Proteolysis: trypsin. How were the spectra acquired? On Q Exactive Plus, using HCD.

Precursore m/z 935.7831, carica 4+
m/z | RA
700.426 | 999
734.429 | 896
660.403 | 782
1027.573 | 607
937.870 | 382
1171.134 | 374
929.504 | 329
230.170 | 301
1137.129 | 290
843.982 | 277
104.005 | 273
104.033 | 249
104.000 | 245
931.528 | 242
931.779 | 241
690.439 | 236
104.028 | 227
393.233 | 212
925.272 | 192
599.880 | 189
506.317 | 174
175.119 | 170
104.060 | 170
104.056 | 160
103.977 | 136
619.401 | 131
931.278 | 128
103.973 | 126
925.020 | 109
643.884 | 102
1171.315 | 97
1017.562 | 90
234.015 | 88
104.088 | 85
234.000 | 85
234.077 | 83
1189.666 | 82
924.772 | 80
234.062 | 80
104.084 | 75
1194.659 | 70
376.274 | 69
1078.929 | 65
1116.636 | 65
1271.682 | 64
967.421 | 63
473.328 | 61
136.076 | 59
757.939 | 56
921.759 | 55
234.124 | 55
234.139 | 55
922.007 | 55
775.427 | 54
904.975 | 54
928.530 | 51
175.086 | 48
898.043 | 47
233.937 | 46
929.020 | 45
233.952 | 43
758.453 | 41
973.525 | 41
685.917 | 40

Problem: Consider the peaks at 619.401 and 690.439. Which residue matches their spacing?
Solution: Gap 71.038: alanine (A), residue mass 71.037.

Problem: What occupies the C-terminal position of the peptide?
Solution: Arginine, i.e. R.

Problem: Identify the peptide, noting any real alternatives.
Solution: [TMT6plex]-YILAPVGVRPGDTLLSGDTADIK[TMT6plex]PGN[Deamidated]ALTLSR, 98%

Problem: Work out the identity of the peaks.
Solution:
136.076  imm Y
175.119  y1
230.170  intact tag
393.233  b1
506.317  b2
599.880  b9++
619.401  b3
643.884  y10++
660.403  y6
690.439  b4
700.426  y11++
734.429  b12++
757.939  y12++
775.427  y7
843.982  y14++
898.043  b15++
929.504  y9
931.278  precursor-H2O++++
931.528  precursor-NH3++++
931.779  precursor-NH3++++ iso1
937.870  b23+++
973.525  y17++
1017.562  y28+++
1027.573  b18++
1078.929  y30+++
1116.636  y31+++
1137.129  y20++
1171.134  b21++
1271.682  y23++

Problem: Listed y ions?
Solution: y1, y6, y7, y9, y10, y11, y12, y14, y17, y20, y23, y28, y30 and y31.

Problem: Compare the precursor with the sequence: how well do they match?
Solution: We calculate m/z 935.7804, so the error is +2.9 ppm.